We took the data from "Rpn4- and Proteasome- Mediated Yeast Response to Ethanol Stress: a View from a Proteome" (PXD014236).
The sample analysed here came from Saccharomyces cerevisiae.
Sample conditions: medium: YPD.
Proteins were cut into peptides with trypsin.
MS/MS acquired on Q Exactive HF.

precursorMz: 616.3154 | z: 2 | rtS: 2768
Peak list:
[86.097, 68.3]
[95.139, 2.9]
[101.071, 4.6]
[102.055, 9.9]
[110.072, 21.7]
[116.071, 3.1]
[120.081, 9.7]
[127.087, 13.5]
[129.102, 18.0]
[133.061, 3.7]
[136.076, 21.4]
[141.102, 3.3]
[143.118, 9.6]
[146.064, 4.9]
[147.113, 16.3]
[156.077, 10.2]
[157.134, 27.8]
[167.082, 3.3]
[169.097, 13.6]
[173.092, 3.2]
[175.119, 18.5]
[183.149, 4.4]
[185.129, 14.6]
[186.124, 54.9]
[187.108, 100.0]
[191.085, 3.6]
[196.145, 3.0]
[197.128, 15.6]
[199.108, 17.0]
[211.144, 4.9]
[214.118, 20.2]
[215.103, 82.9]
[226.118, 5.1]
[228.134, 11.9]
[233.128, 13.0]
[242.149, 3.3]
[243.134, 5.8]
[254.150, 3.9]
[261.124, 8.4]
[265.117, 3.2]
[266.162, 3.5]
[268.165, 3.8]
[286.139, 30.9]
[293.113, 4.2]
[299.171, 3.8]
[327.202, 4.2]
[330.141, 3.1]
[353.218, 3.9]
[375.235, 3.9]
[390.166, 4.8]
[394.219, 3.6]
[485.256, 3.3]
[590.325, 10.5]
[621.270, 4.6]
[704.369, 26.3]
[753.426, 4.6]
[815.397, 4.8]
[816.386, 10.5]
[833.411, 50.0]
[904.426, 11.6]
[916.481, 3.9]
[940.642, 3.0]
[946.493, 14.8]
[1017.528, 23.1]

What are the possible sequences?
- DVAIENNTLSR | almost certain

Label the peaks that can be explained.
y1 (175.12), y3 (375.24), y5 (590.33), y6 (704.37), y7 (833.41), y8 (946.49), y9 (1017.53), b2 (215.10), b3 (286.14), y7-H2O (815.40), y7-NH3 (816.39), a2 (187.11), int AI-CO (157.13), int AI (185.13), int IE (243.13), int NNT (330.14), imm. L/I (86.10), imm. E (102.06)

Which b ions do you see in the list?
b2 and b3.